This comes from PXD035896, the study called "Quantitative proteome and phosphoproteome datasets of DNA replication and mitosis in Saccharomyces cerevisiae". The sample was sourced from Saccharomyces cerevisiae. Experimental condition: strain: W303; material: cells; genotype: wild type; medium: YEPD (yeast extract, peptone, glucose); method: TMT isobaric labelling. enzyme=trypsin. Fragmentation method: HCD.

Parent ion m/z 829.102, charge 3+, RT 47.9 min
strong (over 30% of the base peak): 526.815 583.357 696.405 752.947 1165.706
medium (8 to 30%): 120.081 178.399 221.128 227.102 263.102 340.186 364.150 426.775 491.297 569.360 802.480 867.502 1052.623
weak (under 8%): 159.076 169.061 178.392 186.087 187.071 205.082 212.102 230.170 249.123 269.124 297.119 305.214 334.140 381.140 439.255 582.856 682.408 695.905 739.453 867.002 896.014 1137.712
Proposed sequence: (+304.21)-K(+304.21)DEAIPELVEGQTFDAD (99%)
Matched intensity: 82%; Source protein: Nascent polypeptide-associated complex subunit beta-1 (EGD1, Q02642); Organism: Saccharomyces cerevisiae; Measured neutral mass: 2484.284 Da
Peak labels:
mz,ion
205.082,y2
426.775,b2++
491.297,b3++
1052.623,b4
526.815,b4++
1165.706,b5
583.357,b5++
696.405,b7++
752.947,b8++
802.480,b9++
867.002,b10++
187.071,y2-H2O
1137.712,a5
186.087,internal-GQ
221.128,internal-TF-CO
227.102,internal-PE
249.123,internal-TF
263.102,internal-FD
334.140,internal-FDA
340.186,internal-IPE
364.150,internal-TFD
439.255,internal-PELV
120.081,immonium F
305.214,tag ion
867.502,b10++ isotope